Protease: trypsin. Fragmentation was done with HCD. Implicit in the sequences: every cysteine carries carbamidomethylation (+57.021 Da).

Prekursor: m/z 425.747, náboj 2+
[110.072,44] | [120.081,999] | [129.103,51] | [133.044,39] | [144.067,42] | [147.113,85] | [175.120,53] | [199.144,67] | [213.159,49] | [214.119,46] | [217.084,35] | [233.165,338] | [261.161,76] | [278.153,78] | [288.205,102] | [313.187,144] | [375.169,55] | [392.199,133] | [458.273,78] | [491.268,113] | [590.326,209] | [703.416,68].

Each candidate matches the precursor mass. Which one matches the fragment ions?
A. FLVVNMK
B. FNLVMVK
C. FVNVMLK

Answer: A, FLVVNMK. The b and y ions that match come to 7 for A, 2 for B and 2 for C.

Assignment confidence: confident, 99%
Labelled peaks: 120.081 immonium F; 129.103 y_1-18; 147.113 y_1; 199.144 internal-VV; 213.159 internal-LV; 214.119 internal-VN; 233.165 a_2; 261.161 b_2; 278.153 y_2; 313.187 internal-VVN; 375.169 y_3-17; 392.199 y_3; 491.268 y_4; 590.326 y_5; 703.416 y_6